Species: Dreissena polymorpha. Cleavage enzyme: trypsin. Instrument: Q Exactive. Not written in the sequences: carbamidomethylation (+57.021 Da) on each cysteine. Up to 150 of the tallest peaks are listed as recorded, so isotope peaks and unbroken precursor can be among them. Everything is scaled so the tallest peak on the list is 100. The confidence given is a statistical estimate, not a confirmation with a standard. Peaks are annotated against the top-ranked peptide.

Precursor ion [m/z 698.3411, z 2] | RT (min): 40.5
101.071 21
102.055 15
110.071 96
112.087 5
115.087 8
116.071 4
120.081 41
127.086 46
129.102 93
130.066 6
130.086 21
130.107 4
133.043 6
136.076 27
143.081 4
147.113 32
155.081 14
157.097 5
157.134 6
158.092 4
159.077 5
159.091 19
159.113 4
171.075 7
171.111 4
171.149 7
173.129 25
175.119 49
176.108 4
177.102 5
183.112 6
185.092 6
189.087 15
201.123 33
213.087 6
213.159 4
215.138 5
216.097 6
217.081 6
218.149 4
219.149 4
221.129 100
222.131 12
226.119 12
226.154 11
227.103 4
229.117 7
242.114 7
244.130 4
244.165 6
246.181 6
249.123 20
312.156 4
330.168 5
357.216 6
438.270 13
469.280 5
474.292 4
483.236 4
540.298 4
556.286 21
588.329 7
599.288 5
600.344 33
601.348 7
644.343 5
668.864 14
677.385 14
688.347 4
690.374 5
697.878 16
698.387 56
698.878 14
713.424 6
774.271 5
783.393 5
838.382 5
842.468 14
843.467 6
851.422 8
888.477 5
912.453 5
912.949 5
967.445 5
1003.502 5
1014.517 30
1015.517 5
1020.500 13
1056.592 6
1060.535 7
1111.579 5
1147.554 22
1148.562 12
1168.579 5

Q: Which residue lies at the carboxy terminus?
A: Lysine (K)

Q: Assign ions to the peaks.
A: 147.11: y1, 246.18: y2, 474.29: y4, 588.33: y5, 888.48: y8, 1003.50: y9, 1060.54: y10, 1147.55: y11, 249.12: b2, 129.10: y1-18, 130.09: y1-17, 357.22: y3-18, 221.13: a2, 102.06: E immonium, 120.08: F immonium, 130.11: y1-18 13C, 222.13: a2 13C, 1148.56: y11 13C

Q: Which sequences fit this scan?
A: TFSGDSNVNVEVK [99%]

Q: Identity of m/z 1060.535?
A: The ion y10 accounts for m/z 1060.535: the last 10 residues (GDSNVNVEVK), charge 1+.

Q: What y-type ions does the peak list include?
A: y1, y2, y4, y5, y8, y9, y10 and y11.

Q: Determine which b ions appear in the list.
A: b2.